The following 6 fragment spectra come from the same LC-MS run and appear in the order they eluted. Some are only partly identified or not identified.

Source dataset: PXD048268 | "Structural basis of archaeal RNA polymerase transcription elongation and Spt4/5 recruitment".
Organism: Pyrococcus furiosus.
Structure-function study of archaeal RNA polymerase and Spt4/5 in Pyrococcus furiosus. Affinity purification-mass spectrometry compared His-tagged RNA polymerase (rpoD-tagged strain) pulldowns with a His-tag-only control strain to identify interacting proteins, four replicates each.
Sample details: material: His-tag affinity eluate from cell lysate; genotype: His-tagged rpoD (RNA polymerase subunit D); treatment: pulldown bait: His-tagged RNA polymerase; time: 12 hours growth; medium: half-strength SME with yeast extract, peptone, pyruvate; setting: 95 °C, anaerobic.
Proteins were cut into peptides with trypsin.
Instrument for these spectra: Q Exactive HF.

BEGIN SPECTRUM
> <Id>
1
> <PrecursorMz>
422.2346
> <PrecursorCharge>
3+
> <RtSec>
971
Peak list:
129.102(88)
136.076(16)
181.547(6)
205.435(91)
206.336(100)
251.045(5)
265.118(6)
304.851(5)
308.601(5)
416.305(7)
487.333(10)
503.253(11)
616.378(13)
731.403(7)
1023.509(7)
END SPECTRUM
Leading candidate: IKEYDEAIRK
Estimated probability: 98%
Matched intensity: 40%
Source protein: Prefoldin subunit alpha (pfdA, Q8U3T0)
Species: Pyrococcus furiosus
Interpreted peaks: 129.102: y1-H2O, 136.076: Y immonium, 487.333: y4, 503.253: y8-H2O^2, 616.378: y5, 731.403: y6, 1023.509: y8

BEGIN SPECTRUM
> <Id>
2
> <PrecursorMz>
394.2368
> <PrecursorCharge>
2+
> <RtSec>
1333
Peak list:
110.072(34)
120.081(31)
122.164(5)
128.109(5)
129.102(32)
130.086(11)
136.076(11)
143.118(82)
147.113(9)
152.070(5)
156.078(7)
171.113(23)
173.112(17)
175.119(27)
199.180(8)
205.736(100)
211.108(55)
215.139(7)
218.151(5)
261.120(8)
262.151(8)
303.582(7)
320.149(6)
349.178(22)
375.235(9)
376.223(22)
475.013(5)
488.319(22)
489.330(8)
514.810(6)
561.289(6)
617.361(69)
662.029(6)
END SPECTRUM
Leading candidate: AVELSIR
Estimated probability: 75%
Interpreted peaks: 143.118: a2, 171.113: b2, 175.119: y1, 375.235: y3, 488.319: y4, 617.361: y5

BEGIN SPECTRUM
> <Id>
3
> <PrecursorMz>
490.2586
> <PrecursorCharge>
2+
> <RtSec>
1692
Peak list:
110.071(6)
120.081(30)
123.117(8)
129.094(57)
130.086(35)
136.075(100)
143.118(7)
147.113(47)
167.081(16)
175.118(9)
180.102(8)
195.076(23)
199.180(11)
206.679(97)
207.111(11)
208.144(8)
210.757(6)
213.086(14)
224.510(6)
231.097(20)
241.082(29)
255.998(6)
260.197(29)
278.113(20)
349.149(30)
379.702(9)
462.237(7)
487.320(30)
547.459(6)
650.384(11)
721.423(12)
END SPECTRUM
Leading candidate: EEAYNLLK
Estimated probability: 95%
Matched intensity: 52%
Interpreted peaks: 130.086: y1-NH3, 136.075: Y immonium, 147.113: y1, 231.097: a2, 241.082: b2-H2O, 260.197: y2, 278.113: int(YN), 349.149: int(AYN), 462.237: int(AYNL), 487.320: y4, 650.384: y5, 721.423: y6

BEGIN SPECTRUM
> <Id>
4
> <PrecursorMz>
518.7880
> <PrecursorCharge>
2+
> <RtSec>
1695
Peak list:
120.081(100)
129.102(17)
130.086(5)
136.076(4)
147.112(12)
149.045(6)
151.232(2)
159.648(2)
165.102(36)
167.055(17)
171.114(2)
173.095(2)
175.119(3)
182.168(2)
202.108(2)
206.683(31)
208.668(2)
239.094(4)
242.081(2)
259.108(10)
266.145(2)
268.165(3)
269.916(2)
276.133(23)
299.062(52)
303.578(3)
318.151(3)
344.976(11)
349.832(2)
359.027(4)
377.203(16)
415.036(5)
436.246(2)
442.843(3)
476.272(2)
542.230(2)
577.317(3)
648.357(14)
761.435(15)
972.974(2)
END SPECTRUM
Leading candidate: no peptide assigned

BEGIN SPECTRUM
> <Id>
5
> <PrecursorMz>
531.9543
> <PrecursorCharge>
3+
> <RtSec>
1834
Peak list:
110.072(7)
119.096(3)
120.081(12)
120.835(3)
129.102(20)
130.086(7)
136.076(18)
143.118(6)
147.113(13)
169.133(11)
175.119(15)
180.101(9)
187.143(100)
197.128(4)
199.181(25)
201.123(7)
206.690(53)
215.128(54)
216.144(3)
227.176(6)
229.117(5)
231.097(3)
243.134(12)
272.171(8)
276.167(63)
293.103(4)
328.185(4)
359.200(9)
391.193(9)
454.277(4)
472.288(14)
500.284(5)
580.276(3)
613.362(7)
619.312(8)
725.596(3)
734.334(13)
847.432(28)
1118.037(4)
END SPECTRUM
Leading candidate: not identified

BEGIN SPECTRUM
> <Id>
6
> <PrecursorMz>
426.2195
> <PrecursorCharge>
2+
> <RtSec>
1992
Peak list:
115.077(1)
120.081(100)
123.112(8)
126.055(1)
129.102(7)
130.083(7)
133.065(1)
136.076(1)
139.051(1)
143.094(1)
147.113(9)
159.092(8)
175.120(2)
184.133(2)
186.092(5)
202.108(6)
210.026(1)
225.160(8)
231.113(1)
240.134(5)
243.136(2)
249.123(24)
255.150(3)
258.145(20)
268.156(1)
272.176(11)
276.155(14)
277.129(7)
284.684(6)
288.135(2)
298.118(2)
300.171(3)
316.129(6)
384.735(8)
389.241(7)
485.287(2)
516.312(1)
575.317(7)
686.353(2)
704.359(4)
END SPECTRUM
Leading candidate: no peptide assigned